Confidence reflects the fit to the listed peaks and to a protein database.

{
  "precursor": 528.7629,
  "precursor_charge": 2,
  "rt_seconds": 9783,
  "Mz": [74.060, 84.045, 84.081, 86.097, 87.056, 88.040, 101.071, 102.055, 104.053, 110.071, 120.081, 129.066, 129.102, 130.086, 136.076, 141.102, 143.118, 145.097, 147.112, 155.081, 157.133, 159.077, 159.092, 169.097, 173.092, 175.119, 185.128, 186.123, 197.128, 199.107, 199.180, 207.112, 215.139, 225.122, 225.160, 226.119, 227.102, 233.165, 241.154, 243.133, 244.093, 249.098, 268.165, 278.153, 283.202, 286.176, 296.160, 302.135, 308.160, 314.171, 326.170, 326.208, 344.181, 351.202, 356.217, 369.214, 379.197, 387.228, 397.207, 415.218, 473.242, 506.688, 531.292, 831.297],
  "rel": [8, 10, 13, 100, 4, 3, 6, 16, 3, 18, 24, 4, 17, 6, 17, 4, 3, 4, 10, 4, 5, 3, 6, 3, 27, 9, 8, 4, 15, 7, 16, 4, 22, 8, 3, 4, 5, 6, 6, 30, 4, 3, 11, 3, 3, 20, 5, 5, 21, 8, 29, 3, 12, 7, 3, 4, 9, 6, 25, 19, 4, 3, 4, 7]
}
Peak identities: 147.112 (y1 +K), 473.242 (y8 2+), 225.122 (b2 +(-17.03)-QL), 129.102 (y1-H2O), 130.086 (y1-NH3), 207.112 (b2-H2O), 84.045 (a1), 197.128 (a2), 326.170 (a3), 84.081 (imm K-NH3), 86.097 (imm L/I), 101.071 (imm Q), 102.055 (imm E)
Possible sequences:
1. (-17.03)-QLEGQLEEK: 0.90
Theoretical neutral mass: 1055.5135 Da
Mass error: -2.1 ppm
Bond coverage: 3 of 8
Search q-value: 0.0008
Measured neutral mass: 1055.511 Da
Stretches of unproven order: E3-E8

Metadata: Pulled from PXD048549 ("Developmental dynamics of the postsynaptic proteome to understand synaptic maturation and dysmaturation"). Species listed for the study: Callithrix jacchus and Mus musculus. Sample details: health: normal; time: adult; extract: postsynaptic density fraction. Proteins were subjected to digestion with trypsin. The spectra come from Q Exactive HF-X, and fragmentation was by HCD.